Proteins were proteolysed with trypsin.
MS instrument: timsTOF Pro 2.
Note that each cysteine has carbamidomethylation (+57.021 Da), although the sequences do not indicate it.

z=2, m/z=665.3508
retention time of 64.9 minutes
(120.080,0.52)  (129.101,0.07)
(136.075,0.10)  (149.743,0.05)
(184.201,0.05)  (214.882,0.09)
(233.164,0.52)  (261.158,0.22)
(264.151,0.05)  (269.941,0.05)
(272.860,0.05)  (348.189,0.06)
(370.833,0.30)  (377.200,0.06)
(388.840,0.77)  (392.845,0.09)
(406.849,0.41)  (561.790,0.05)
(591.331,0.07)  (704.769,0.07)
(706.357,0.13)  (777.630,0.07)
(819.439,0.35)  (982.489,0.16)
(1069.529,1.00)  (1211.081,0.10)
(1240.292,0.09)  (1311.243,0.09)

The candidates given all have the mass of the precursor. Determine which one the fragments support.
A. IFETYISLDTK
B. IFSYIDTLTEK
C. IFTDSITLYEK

It's B: IFSYIDTLTEK. b and y ions matched: 2 for A, 7 for B and 2 for C.

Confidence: 99%
Assignments: 1069.529 is y9+ | 233.164 is a2+ | 120.080 is Imm-F | 819.439 is y7+ | 261.158 is b2+ | 706.357 is y6+ | 136.075 is Imm-Y | 129.101 is y1-H2O+ | 591.331 is y5+ | 348.189 is b3+ | 377.200 is y3+